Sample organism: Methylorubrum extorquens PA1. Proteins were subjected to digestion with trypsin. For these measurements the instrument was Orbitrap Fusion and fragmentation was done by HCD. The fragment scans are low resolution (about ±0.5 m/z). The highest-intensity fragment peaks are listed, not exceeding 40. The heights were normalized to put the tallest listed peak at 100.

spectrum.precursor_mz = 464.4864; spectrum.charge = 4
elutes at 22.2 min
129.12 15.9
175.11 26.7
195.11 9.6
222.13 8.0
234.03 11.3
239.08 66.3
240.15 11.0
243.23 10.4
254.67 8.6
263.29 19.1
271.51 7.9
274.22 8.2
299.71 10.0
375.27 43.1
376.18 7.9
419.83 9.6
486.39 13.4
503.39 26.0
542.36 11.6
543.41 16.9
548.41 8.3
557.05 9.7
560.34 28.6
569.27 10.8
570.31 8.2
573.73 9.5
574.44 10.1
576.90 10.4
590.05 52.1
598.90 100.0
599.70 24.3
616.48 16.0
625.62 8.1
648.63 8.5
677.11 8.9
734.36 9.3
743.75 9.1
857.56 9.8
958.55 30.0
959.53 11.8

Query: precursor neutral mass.
That works out to 1853.916 Da: (m/z − 1.00728) × 4.

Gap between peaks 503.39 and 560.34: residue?
Spacing 56.95 -> glycine (G), residue mass 57.02.

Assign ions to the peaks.
y1+ at 175.11; y2+ at 274.22; y3+ at 375.27; y4+ at 503.39; y5+ at 560.34; y9+ at 958.55; b2+ at 239.08; b11++ at 598.90; b12++ at 648.63; b13++ at 677.11; y5-H2O+ at 542.36; b2-NH3+ at 222.13; b11-H2O++ at 590.05; y3+ isotope at 376.18; y9+ isotope at 959.53

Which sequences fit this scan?
THTC(+57.02)GAIRPSDVGQTVR
Est. probability: 99%

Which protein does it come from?
Aspartate--tRNA(Asp/Asn) ligase (aspS, B7KN33), residues 6 to 22.

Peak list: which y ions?
y1, y2, y3, y4, y5 and y9.

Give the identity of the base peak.
The ion b11++ gives the peak at m/z 598.90; it corresponds to the first 11 residues (THTCGAIRPSD), charge 2+.